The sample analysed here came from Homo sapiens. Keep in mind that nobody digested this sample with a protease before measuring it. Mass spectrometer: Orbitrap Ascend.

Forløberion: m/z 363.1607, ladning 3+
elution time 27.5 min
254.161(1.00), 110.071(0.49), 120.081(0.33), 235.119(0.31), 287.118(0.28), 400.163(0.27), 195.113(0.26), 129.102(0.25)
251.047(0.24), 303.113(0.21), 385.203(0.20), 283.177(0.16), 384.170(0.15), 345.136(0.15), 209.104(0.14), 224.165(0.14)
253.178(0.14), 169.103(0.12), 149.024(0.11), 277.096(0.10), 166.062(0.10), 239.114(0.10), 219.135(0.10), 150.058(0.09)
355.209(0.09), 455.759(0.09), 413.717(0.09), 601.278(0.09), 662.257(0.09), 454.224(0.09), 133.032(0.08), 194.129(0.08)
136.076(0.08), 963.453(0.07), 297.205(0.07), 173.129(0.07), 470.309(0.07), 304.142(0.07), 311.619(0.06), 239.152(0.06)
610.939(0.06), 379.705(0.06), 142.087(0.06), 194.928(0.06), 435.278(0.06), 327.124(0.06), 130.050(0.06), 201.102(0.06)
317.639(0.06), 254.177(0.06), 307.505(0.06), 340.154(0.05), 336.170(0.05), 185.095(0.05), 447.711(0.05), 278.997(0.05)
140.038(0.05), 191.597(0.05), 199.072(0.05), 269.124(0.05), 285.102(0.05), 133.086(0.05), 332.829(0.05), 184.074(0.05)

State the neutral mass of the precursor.
M = (m/z − 1.00728) × 3 = 1086.460 Da.

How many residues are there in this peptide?
9 residues.

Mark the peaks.
m/z 303.113: y2
m/z 400.163: y3
m/z 254.161: b2
m/z 385.203: b3
m/z 601.278: b5
m/z 239.114: y2-CH4SO
m/z 285.102: y2-H2O
m/z 336.170: y3-CH4SO
m/z 454.224: b4-H2O
m/z 110.071: imm. H

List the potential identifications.
RPMSESPHM(+15.99)
Estimated probability: 0.95

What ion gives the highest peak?
mz=254.161; ion=b2; description=the first 2 residues (RP), charge 1+

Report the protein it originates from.
mRNA decay activator protein ZFP36L1 (ZFP36L1, Q07352), residues 280 to 288.